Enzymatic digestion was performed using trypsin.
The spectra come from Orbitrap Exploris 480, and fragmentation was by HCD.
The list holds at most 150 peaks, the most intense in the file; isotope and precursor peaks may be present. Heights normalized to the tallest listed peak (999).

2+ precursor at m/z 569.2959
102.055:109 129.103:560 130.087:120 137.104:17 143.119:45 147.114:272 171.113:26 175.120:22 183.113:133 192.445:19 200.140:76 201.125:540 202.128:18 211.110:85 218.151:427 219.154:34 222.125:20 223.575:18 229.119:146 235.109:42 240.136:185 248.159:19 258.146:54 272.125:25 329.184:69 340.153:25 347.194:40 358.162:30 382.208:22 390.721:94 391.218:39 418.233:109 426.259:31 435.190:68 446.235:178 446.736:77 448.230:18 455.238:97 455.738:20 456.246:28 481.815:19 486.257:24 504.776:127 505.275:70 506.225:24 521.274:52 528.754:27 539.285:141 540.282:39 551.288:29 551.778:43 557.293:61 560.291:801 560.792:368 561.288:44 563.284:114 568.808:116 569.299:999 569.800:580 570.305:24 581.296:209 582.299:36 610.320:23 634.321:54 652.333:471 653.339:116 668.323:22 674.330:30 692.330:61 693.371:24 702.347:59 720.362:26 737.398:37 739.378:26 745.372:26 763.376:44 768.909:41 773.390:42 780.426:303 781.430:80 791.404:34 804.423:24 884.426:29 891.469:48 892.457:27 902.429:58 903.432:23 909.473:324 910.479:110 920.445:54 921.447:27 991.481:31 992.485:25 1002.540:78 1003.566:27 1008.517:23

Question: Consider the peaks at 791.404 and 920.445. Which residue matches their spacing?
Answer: The residue matching the gap of 129.041 is glutamate (E), residue mass 129.043.

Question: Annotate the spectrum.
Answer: 147.114: y1 +K; 218.151: y2 +A; 347.194: y3 +E; 418.233: y4 +A; 581.296: y5 +Y; 652.333: y6 +A; 780.426: y7 +K; 390.721: y7^2; 909.473: y8 +E; 455.238: y8^2; 504.776: y9^2 +V; 229.119: b2 +EV; 358.162: b3 +E; 486.257: b4 +K; 557.293: b5 +A; 720.362: b6 +Y; 791.404: b7 +A; 920.445: b8 +E; 991.481: b9 +A; 129.103: y1-H2O; 130.087: y1-NH3; 200.140: y2-H2O; 329.184: y3-H2O; 563.284: y5-H2O; 634.321: y6-H2O; 382.208: y7-NH3^2; 891.469: y8-H2O; 892.457: y8-NH3; 446.235: y8-H2O^2; 211.110: b2-H2O; 340.153: b3-H2O; 539.285: b5-H2O; 702.347: b6-H2O; 773.390: b7-H2O; 902.429: b8-H2O; 102.055: a1; 201.125: a2; 560.291: prec-H2O^2; 569.299: prec^2; 235.109: int(AY); 240.136: int(EK-H2O); 258.146: int(EK); 272.125: int(AEA); 435.190: int(AYAE); 202.128: a2 M+1; 219.154: y2 M+1; 446.736: y8-H2O^2 M+1; 455.738: y8^2 M+1; 505.275: y9^2 M+1; 560.792: prec-H2O^2 M+1; 569.800: prec^2 M+1; 570.305: prec^2 M+2; 582.299: y5 M+1; 653.339: y6 M+1; 781.430: y7 M+1; 903.432: b8-H2O M+1; 910.479: y8 M+1; 921.447: b8 M+1; 992.485: b9 M+1

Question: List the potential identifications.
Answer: EVEKAYAEAK - 0.99

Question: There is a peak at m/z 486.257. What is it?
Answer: Ion b4 is the peak at m/z 486.257: the first 4 residues (EVEK), charge 1+.

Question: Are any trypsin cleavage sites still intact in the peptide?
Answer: Cleavage did not occur after K4; the total is 1.

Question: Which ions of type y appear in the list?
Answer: y1, y2, y3, y4, y5, y6, y7, y8 and y9.

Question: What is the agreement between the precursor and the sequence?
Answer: Referenced to the computed m/z of 569.2930, the error is +5.2 ppm.